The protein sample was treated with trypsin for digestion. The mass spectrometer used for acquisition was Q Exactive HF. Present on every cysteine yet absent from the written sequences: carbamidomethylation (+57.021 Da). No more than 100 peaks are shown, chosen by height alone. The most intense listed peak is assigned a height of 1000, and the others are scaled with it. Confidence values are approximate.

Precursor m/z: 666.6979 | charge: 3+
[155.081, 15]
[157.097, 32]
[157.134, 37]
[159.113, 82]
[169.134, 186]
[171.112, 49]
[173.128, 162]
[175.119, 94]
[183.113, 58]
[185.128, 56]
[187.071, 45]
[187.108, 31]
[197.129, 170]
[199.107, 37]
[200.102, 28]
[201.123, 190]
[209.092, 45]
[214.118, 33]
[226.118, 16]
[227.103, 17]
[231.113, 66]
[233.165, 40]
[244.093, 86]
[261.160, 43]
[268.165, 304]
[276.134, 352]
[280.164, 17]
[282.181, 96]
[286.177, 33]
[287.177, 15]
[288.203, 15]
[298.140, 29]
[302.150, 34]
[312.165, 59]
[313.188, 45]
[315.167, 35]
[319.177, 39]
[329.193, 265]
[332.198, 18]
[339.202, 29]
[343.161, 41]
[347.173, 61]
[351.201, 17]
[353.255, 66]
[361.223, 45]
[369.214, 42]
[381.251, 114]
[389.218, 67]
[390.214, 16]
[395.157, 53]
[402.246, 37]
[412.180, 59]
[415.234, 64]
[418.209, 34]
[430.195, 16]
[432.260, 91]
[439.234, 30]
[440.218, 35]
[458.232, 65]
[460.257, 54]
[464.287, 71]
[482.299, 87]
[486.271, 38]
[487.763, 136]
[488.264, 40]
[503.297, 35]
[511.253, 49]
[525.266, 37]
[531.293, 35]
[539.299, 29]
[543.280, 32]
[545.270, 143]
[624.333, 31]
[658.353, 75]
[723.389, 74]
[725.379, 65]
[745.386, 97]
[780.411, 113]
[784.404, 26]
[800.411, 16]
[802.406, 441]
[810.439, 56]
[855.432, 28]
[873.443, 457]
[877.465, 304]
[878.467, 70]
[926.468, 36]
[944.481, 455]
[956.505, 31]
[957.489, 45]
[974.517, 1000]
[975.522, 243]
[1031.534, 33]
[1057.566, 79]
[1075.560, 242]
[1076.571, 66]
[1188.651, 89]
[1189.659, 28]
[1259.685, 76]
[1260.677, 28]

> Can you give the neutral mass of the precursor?
It is 1997.072 Da, since (m/z − 1.00728) × 3 gives that value.

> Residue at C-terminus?
R (arginine).

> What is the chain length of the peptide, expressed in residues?
Number of residues: 21.

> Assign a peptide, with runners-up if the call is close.
LSVGGEPVALTPPGPSHGGLR - probable

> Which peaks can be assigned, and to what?
173.128 a2 | 175.119 y1 | 183.113 b2-H2O | 201.123 b2 | 214.118 int VGG | 244.093 int GGE | 268.165 int PVA | 282.181 b3-H2O | 286.177 int ALT | 288.203 y2 | 339.202 b4-H2O | 343.161 int VGGE | 381.251 int PVAL | 402.246 y4 | 439.234 y9++ | 482.299 int PVALT | 487.763 y10++ | 488.264 y10++ isotope | 525.266 b6-H2O | 539.299 y5 | 543.280 b6 | 723.389 y7 | 780.411 y8 | 810.439 b9 | 877.465 y9 | 878.467 y9 isotope | 956.505 y10-H2O | 957.489 y10-NH3 | 974.517 y10 | 975.522 y10 isotope | 1075.560 y11 | 1076.571 y11 isotope | 1188.651 y12 | 1189.659 y12 isotope | 1259.685 y13
Apparently also in the isolation window: GAFLAAGSLSEPGR [z=2] - 276.134 b3 | 329.193 y3 | 389.218 b4 | 460.257 b5 | 531.293 b6 | 545.270 y5 | 658.353 y6 | 745.386 y7 | 802.406 y8 | 873.443 y9 | 944.481 y10 | 1057.566 y11